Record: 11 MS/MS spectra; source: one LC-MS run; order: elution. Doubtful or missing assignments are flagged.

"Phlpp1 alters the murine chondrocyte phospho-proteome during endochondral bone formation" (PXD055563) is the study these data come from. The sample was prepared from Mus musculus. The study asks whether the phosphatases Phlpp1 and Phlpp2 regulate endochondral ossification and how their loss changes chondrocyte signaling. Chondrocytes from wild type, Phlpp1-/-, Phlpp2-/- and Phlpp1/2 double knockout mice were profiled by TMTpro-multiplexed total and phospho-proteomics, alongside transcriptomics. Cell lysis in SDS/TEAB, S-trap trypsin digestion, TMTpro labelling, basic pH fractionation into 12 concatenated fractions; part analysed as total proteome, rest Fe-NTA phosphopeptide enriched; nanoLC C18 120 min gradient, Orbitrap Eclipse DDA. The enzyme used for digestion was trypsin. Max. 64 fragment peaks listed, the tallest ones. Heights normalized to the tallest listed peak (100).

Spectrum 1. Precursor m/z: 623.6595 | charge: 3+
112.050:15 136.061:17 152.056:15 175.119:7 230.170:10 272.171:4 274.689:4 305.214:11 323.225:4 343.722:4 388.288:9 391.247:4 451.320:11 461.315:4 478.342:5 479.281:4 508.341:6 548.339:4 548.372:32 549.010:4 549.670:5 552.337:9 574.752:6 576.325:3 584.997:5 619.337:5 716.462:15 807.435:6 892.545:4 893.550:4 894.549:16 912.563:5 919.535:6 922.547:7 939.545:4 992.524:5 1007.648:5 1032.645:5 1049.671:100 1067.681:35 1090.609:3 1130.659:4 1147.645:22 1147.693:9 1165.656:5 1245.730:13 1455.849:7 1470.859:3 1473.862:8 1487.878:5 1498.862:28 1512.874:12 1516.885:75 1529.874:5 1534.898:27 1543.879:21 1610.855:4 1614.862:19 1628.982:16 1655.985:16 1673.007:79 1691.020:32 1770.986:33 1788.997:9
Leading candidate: [TMTpro]-RS[Phospho]RSTT[Phospho]PAPK[TMTpro]
Conf.: about even
Alternative assignments: [TMTpro]-RS[Phospho]RS[Phospho]TTPAPK[TMTpro] [less likely]; [TMTpro]-RSRS[Phospho]TT[Phospho]PAPK[TMTpro] [less likely]; [TMTpro]-RS[Phospho]RST[Phospho]TPAPK[TMTpro] [less likely]
Organism: Mus musculus
Interpreted peaks, taking the likeliest candidate: 274.689: y2++ | 305.214: cleaved tag | 343.722: b3-H3PO4++ | 451.320: y1 | 461.315: b1 | 548.372: y2 | 716.462: y4

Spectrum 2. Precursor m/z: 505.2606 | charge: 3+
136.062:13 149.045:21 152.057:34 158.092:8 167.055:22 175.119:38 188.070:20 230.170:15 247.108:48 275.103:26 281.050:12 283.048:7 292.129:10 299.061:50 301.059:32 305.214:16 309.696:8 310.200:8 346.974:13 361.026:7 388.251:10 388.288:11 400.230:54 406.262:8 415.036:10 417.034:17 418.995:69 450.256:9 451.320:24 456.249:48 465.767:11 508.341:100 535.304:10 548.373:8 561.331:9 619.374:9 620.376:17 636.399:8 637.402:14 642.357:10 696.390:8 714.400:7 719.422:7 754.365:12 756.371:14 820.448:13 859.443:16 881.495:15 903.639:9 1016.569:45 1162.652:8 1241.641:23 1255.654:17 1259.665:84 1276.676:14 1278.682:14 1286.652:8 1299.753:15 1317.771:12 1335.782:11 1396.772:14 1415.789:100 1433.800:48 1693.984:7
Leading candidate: [TMTpro]-TEERLT[Phospho]PGAR
Conf.: highly likely
Alternative assignments: none close
Error: -1.5 ppm; Matched intensity: 15%; Backbone bonds with an ion: 5 of 9; Organism: Mus musculus
Interpreted peaks: 158.092: y1-NH3 | 175.119: y1 | 305.214: cleaved tag | 400.230: y4 | 406.262: b1 | 535.304: b2 | 820.448: b4 | 881.495: y8-H3PO4 | 1016.569: b6-H3PO4

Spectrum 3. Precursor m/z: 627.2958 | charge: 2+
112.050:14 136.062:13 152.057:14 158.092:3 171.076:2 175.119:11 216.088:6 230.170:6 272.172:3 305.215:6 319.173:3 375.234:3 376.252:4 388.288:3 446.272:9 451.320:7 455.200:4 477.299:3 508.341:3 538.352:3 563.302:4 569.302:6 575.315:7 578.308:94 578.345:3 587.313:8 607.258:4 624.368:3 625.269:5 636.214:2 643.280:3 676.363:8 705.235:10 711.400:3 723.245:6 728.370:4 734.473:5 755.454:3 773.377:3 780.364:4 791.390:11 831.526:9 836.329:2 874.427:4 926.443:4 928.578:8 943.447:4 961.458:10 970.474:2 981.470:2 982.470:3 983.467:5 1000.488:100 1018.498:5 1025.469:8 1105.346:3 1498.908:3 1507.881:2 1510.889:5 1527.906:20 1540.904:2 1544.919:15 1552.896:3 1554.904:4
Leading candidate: [TMTpro]-ATFSGS[Phospho]SGR
Conf.: highly likely
Alternative assignments: [TMTpro]-ATFS[Phospho]GSSGR [less likely]
Error: -0.3 ppm; Matched intensity: 25%; Backbone bonds with an ion: 6 of 8; Organism: Mus musculus
Interpreted peaks, taking the likeliest candidate: 158.092: y1-NH3 | 175.119: y1 | 305.215: cleaved tag | 319.173: y3 | 376.252: b1 | 477.299: b2 | 578.308: precursor-H3PO4++ | 624.368: b3 | 711.400: b4 | 780.364: y8-H3PO4

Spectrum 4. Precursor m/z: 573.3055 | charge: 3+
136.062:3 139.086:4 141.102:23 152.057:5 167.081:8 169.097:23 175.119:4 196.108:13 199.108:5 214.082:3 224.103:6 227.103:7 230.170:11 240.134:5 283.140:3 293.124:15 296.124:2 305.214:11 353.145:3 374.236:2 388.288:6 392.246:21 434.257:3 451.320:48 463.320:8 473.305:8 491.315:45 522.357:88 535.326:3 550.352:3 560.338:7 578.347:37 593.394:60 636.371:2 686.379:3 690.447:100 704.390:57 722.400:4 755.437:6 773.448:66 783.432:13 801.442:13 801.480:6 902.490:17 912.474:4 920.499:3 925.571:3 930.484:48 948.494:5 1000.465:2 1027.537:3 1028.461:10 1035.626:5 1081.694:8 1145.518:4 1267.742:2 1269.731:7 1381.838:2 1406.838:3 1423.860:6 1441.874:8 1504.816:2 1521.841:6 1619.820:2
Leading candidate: [TMTpro]-SVSGS[Phospho]PEPAAK[TMTpro]
Conf.: almost certain
Alternative assignments: none close
Error: +0.1 ppm; Matched intensity: 70%; Backbone bonds with an ion: 7 of 10; Organism: Mus musculus
Interpreted peaks: 141.102: internal PA-CO | 169.097: internal PA | 199.108: internal PE-CO | 227.103: internal PE | 240.134: internal PAA | 305.214: cleaved tag | 392.246: b1 | 451.320: y1 | 463.320: a2 | 473.305: b2-H2O | 491.315: b2 | 522.357: y2 | 550.352: a3 | 560.338: b3-H2O | 578.347: b3 | 593.394: y3 | 690.447: y4 | 704.390: b5-H3PO4 | 801.442: b6-H3PO4 | 801.480: y5-H2O | 930.484: b7-H3PO4 | 1000.465: a7 | 1027.537: b8-H3PO4 | 1028.461: b7

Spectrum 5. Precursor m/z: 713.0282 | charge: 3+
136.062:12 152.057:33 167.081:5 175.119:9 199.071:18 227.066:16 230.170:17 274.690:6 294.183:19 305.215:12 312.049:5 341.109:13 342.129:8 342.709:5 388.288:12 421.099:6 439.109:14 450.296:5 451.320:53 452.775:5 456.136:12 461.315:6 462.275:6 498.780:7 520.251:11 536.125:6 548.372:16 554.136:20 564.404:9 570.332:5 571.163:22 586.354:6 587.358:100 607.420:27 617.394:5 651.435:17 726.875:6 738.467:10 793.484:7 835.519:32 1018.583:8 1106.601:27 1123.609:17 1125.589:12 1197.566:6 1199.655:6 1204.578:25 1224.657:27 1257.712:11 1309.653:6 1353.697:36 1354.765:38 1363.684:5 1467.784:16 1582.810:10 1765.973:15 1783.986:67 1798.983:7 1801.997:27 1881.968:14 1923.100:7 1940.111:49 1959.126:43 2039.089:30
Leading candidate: [TMTpro]-RGS[Phospho]PPAAGGS[Phospho]PSSLK[TMTpro]
Conf.: almost certain
Alternative assignments: none close
Error: +0.0 ppm; Matched intensity: 33%; Backbone bonds with an ion: 7 of 14; Organism: Mus musculus
Interpreted peaks: 294.183: b3-H3PO4++ | 305.215: cleaved tag | 342.709: b4-H3PO4++ | 451.320: y1 | 452.775: y6-H3PO4++ | 461.315: b1 | 462.275: b7-H3PO4++ | 564.404: y2 | 587.358: b3-H3PO4 | 651.435: y3 | 726.875: y12++ | 738.467: y4 | 835.519: y5 | 1018.583: y8-H3PO4 | 1204.578: b10-H3PO4 | 1257.712: y11-H3PO4 | 1354.765: y12-H3PO4

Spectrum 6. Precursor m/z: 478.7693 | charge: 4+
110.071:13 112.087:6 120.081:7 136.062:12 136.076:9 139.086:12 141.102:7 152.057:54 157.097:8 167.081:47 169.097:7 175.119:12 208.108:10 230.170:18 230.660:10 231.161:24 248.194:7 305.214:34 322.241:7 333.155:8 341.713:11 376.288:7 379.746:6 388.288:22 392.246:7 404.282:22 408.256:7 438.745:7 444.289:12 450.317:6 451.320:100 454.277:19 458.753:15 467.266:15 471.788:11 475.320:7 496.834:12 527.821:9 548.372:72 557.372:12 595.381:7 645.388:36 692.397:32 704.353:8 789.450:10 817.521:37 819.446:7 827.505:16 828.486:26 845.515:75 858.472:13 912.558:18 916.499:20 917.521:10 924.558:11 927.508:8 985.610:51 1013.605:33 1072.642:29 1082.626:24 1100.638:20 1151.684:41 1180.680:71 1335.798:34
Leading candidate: [TMTpro]-RLPSSPASPS[Phospho]PK[TMTpro]
Conf.: highly likely
Alternative assignments: none close
Error: +0.3 ppm; Matched intensity: 46%; Backbone bonds with an ion: 8 of 11; Organism: Mus musculus
Interpreted peaks: 112.087: imm(R-NH3) | 231.161: b1++ | 305.214: cleaved tag | 379.746: b4++ | 451.320: y1 | 454.277: precursor-H3PO4++++ | 471.788: b6++ | 548.372: y2 | 557.372: b2-NH3 | 817.521: a5 | 827.505: b5-H2O | 828.486: b5-NH3 | 845.515: b5 | 924.558: b6-H2O | 985.610: a7 | 1013.605: b7 | 1072.642: a8 | 1082.626: b8-H2O | 1100.638: b8

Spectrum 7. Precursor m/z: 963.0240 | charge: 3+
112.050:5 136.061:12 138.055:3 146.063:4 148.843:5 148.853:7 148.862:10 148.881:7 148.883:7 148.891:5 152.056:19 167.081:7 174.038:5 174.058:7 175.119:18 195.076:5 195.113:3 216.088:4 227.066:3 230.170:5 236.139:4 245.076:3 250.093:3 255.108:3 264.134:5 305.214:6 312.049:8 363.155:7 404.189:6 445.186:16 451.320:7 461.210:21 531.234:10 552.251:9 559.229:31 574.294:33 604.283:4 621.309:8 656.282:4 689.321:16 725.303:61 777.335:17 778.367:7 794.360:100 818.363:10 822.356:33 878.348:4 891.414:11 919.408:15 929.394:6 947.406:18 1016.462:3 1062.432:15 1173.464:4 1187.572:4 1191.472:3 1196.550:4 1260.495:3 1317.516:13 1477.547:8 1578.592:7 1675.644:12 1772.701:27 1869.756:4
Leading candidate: [Acetyl]-MDRNPS[Phospho]PPPPTC[Carbamidomethyl]GS[Phospho]EDEEDLGGGDR
Conf.: almost certain
Alternative assignments: none close
Error: -0.3 ppm; Matched intensity: 58%; Backbone bonds with an ion: 13 of 24; Organism: Mus musculus
Interpreted peaks: 146.063: a1 | 174.058: b1 | 175.119: y1 | 195.113: internal PP | 227.066: internal ED-H2O | 245.076: internal ED | 363.155: b6-H3PO4++ | 404.189: y4 | 445.186: b3 | 461.210: y5 | 531.234: a4 | 559.229: b4 | 574.294: y6 | 656.282: b5 | 689.321: y7 | 725.303: b6-H3PO4 | 818.363: y8 | 822.356: b7-H3PO4 | 919.408: b8-H3PO4 | 929.394: y9-H2O | 947.406: y9 | 1016.462: b9-H3PO4 | 1062.432: y10 | 1173.464: y11-H2O | 1191.472: y11 | 1260.495: y12-H3PO4 | 1317.516: y13-H3PO4 | 1477.547: y14-H3PO4 | 1578.592: y15-H3PO4 | 1675.644: y16-H3PO4 | 1772.701: y17-H3PO4 | 1869.756: y18-H3PO4

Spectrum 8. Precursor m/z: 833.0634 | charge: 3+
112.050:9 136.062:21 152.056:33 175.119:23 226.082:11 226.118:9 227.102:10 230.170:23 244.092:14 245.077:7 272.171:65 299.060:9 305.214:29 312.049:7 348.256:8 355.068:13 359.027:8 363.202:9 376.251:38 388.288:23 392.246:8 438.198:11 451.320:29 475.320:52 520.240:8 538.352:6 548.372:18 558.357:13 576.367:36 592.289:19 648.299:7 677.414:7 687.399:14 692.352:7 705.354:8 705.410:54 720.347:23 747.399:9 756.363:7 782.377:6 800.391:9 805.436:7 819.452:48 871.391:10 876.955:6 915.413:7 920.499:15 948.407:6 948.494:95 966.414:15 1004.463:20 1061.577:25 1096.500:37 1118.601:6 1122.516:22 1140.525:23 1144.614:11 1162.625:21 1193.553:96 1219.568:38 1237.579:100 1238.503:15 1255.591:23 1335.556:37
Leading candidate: [TMTpro]-AVTENELTPPQDETQTS[Phospho]PR
Conf.: more likely than not
Alternative assignments: [TMTpro]-AVTENELTPPQDET[Phospho]QTSPR [less likely]; [TMTpro]-AVTENELTPPQDETQT[Phospho]SPR [less likely]
Organism: Mus musculus
Interpreted peaks, taking the likeliest candidate: 175.119: y1 | 226.082: internal EN-H2O | 226.118: internal PQ | 244.092: internal EN | 245.077: internal DE | 272.171: y2 | 305.214: cleaved tag | 348.256: a1 | 376.251: b1 | 438.198: internal PPQD | 475.320: b2 | 548.372: a3 | 558.357: b3-H2O | 576.367: b3 | 677.414: a4 | 687.399: b4-H2O | 705.410: b4 | 819.452: b5 | 915.413: y8-H3PO4 | 920.499: a6 | 948.494: b6 | 1061.577: b7 | 1140.525: y10-H3PO4 | 1144.614: b8-H2O | 1162.625: b8 | 1237.579: y11-H3PO4 | 1238.503: y10 | 1335.556: y11

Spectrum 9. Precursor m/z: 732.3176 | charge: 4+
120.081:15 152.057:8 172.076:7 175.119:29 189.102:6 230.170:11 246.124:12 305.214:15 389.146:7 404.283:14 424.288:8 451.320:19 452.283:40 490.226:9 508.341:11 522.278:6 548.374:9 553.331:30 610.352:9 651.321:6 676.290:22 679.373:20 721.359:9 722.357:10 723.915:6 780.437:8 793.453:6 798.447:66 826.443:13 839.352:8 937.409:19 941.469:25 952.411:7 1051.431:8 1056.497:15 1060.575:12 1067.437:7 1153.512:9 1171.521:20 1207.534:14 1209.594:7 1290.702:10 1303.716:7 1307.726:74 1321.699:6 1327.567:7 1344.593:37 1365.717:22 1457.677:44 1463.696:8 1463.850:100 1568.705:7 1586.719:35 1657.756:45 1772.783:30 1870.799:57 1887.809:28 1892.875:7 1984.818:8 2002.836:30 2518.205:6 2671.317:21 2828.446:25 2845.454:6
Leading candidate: [TMTpro]-FTGS[Phospho]FDDDAEIHRDPYGEEADR
Conf.: almost certain
Alternative assignments: none close
Error: -0.1 ppm; Matched intensity: 53%; Backbone bonds with an ion: 16 of 21; Organism: Mus musculus
Interpreted peaks: 120.081: imm(F) | 175.119: y1 | 305.214: cleaved tag | 424.288: a1 | 452.283: b1 | 490.226: y4 | 522.278: internal IHRD | 553.331: b2 | 610.352: b3 | 676.290: y6 | 679.373: b4-H3PO4 | 826.443: b5-H3PO4 | 839.352: y7 | 941.469: b6-H3PO4 | 1051.431: y9 | 1056.497: b7-H3PO4 | 1171.521: b8-H3PO4 | 1207.534: y10 | 1327.567: y11-NH3 | 1344.593: y11 | 1457.677: y12 | 1568.705: y13-H2O | 1586.719: y13 | 1657.756: y14 | 1772.783: y15 | 1870.799: y16-NH3 | 1887.809: y16 | 1892.875: b14-H3PO4 | 1984.818: y17-H2O | 2002.836: y17

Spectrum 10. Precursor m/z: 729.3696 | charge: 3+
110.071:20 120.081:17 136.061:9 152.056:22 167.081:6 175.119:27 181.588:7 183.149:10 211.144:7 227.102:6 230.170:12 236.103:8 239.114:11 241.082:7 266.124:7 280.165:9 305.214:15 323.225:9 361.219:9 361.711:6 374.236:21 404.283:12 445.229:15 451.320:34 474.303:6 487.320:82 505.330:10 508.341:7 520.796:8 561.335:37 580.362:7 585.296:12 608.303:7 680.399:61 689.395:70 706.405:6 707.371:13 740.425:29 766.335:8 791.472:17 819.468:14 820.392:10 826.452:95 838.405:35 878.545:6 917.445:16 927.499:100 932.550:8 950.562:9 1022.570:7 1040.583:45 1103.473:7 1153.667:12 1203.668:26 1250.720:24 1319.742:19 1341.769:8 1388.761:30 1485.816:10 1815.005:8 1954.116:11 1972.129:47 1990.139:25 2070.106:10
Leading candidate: [TMTpro]-S[Phospho]LPSS[Phospho]PLLTHQSISVR
Conf.: highly likely
Alternative assignments: [TMTpro]-S[Phospho]LPS[Phospho]SPLLTHQSISVR [less likely]; [TMTpro]-SLPS[Phospho]S[Phospho]PLLTHQSISVR [less likely]
Error: -0.0 ppm; Matched intensity: 52%; Backbone bonds with an ion: 11 of 15; Organism: Mus musculus
Interpreted peaks, taking the likeliest candidate: 110.071: imm(H) | 175.119: y1 | 183.149: internal LP-CO | 211.144: internal LP | 239.114: internal TH | 266.124: internal HQ | 305.214: cleaved tag | 361.219: y3 | 474.303: y4 | 487.320: b2-H3PO4 | 520.796: y9++ | 561.335: y5 | 585.296: b2 | 689.395: y6 | 826.452: y7 | 838.405: b5-H3PO4 | 927.499: y8 | 1022.570: y9-H2O | 1040.583: y9 | 1153.667: y10 | 1250.720: y11 | 1319.742: y12-H3PO4

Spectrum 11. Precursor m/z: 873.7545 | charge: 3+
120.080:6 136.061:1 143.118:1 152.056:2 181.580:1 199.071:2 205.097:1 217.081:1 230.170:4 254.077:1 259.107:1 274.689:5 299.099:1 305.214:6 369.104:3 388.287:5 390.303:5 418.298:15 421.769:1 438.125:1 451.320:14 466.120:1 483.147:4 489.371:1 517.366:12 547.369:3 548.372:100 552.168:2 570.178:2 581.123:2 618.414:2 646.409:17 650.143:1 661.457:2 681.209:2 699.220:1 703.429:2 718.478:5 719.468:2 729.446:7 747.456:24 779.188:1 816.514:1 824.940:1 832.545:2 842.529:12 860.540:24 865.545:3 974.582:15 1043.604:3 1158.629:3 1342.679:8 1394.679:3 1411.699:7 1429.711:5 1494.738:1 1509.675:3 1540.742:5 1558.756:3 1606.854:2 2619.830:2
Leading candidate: [TMTpro]-IVETINS[Phospho]DS[Phospho]DSEFGIPK[TMTpro]
Conf.: about even
Alternative assignments: [TMTpro]-IVETINS[Phospho]DSDS[Phospho]EFGIPK[TMTpro] [about even]; [TMTpro]-IVETINSDS[Phospho]DS[Phospho]EFGIPK[TMTpro] [less likely]
Organism: Mus musculus
Interpreted peaks, taking the likeliest candidate: 120.080: imm(F) | 199.071: internal SE-H2O | 205.097: internal FG | 217.081: internal SE | 274.689: y2++ | 305.214: cleaved tag | 390.303: a1 | 418.298: b1 | 451.320: y1 | 489.371: a2 | 517.366: b2 | 548.372: y2 | 618.414: a3 | 646.409: b3 | 661.457: y3 | 718.478: y4 | 729.446: b4-H2O | 747.456: b4 | 832.545: a5 | 842.529: b5-H2O | 860.540: b5 | 865.545: y5 | 974.582: b6 | 1043.604: b7-H3PO4 | 1158.629: b8-H3PO4